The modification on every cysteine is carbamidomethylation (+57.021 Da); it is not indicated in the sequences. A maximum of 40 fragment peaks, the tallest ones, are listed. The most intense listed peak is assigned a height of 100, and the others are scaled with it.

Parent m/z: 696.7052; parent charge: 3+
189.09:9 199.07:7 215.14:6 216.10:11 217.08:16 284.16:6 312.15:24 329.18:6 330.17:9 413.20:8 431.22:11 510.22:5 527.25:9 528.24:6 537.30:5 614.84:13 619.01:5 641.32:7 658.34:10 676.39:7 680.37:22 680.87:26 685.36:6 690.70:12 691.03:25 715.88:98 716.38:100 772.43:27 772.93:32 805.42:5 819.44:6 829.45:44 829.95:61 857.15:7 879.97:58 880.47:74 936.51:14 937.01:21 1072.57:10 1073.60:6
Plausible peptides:
#1 N[Deamidated]TLTNIAMRPGLEGYALPR	99%
PTMs: deamidation on N1; Monoisotopic mass: 2087.0834 Da; Matched intensity: 93%; Bonds covered: 9 of 18; Protein match: DNA replication licensing factor MCM5 (MCM5, P33992); Species: Homo sapiens; Neutral mass: 2087.094 Da
Identified fragments:
m/z 716.38: y13 2+ iso1
m/z 715.88: y13 2+
m/z 880.47: y16 2+ iso1
m/z 829.95: y15 2+ iso1
m/z 879.97: y16 2+
m/z 829.45: y15 2+
m/z 772.93: y14 2+ iso1
m/z 772.43: y14 2+
m/z 680.87: y12 2+ iso1
m/z 691.03: precursor-NH3 3+
m/z 312.15: b3-H2O
m/z 680.37: y12 2+
m/z 937.01: y17 2+ iso1
m/z 217.08: b2
m/z 936.51: y17 2+
m/z 614.84: y11 2+
m/z 690.70: precursor-H2O 3+
m/z 431.22: b4
m/z 216.10: internal TN
m/z 658.34: b6
m/z 1072.57: y10
m/z 330.17: b3
m/z 189.09: a2
m/z 527.25: b5-H2O
m/z 413.20: b4-H2O
m/z 199.07: b2-H2O
m/z 641.32: b6-NH3
m/z 329.18: internal LTN
m/z 215.14: internal TL
m/z 805.42: y7

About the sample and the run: The material is from Homo sapiens. Digestion: trypsin. MS/MS fragmentation: HCD.